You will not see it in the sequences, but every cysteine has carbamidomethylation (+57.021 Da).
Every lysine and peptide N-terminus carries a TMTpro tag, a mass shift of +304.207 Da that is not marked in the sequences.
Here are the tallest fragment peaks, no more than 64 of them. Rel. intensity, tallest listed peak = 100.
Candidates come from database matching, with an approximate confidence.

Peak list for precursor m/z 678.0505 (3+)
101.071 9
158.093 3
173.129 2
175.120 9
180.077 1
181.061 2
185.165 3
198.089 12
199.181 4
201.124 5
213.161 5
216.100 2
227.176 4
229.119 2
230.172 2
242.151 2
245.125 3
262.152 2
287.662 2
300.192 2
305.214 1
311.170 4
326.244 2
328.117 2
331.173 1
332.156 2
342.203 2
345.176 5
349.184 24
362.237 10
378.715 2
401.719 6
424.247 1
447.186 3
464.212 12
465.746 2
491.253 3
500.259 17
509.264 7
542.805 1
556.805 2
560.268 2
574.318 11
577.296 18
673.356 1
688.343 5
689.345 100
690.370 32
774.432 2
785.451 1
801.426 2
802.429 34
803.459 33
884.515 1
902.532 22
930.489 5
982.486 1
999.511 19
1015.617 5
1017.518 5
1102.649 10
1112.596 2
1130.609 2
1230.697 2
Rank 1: GPDDLQSLVLLLDSSR
Probability correct: 99%
Theoretical neutral mass: 2031.1173 Da | Protein: NAD(+) hydrolase SARM1 (Sarm1, Q6PDS3) | Residues: 323-338 | Taxon: Mus musculus | Measured neutral mass: 2031.130 Da
Annotated peaks:
101.071,imm Q
158.093,y_1-NH3
173.129,internal-SL-CO
175.120,y_1
185.165,internal-LV-CO
198.089,internal-QS-H2O
199.181,internal-LL-CO
201.124,internal-SL
213.161,internal-LV
216.100,internal-QS
227.176,internal-LL
229.119,internal-DL
242.151,internal-LQ
245.125,y_2-NH3
262.152,y_2
300.192,internal-SLV
305.214,cleaved tag
326.244,internal-LVL
328.117,internal-PDD
331.173,y_3-H2O
332.156,y_3-NH3
342.203,internal-LLD
349.184,y_3
362.237,b_1
447.186,y_4-NH3
464.212,y_4
560.268,y_5-NH3
574.318,b_3
577.296,y_5
673.356,y_6-NH3
689.345,b_4
774.432,a_5
785.451,y_7-H2O
802.429,b_5
803.459,y_7
884.515,y_8-H2O
902.532,y_8
930.489,b_6
999.511,b_7-H2O
1015.617,y_9
1017.518,b_7
1102.649,y_10
1112.596,b_8-H2O
1130.609,b_8

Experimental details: Species: Mus musculus. Recorded for this sample: material: medial prefrontal cortex. The protease used was trypsin. Data were collected on Orbitrap Fusion Lumos.